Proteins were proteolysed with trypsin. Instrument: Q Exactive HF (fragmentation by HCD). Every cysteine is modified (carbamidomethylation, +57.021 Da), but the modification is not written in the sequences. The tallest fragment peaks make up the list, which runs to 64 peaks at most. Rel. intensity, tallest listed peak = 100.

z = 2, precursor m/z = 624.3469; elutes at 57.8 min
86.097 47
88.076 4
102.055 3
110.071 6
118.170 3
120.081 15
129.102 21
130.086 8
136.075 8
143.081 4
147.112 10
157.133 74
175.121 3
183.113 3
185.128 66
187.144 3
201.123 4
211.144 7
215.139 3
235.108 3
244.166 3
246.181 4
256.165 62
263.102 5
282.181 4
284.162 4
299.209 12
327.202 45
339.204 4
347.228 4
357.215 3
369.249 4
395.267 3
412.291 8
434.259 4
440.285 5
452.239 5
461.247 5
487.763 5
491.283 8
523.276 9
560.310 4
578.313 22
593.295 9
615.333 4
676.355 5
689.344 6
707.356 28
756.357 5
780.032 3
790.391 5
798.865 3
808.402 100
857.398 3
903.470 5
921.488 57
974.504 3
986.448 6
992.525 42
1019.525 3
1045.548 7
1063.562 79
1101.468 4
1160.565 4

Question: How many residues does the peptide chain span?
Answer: 13 amino acid residues.

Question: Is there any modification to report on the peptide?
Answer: Negative.

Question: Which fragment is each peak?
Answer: 147.112 y1 +K | 246.181 y2 +V | 347.228 y3 +T | 434.259 y4 +S | 491.283 y5 +G | 578.313 y6 +S | 707.356 y7 +E | 808.402 y8 +T | 921.488 y9 +L | 461.247 y9++ | 992.525 y10 +A | 1063.562 y11 +A | 185.128 b2 +AI | 256.165 b3 +A | 327.202 b4 +A | 440.285 b5 +L | 129.102 y1-H2O | 130.086 y1-NH3 | 689.344 y7-H2O | 790.391 y8-H2O | 903.470 y9-H2O | 452.239 y9-H2O++ | 974.504 y10-H2O | 487.763 y10-H2O++ | 1045.548 y11-H2O | 523.276 y11-H2O++ | 157.133 a2 | 299.209 a4 | 412.291 a5 | 615.333 p-H2O++ | 143.081 int. AA | 183.113 int. TV-H2O | 187.144 int. LT-CO | 201.123 int. TV | 215.139 int. LT | 357.215 int. AALT | 369.249 int. IAAL | 86.097 imm L/I | 102.055 imm E

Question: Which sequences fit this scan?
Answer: AIAALTESGSTVK [99%]

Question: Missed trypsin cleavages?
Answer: The peptide contains none.

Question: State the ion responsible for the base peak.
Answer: Peak at m/z 808.402, assigned y8: the last 8 residues (TESGSTVK), charge 1+.

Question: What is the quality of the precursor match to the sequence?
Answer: The deviation from the calculated m/z of 624.3457 is +1.9 ppm.

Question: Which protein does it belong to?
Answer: Pyruvate kinase (pyk, A0A9E4N6D8, Candidatus Thiodiazotropha), residues 374 to 386.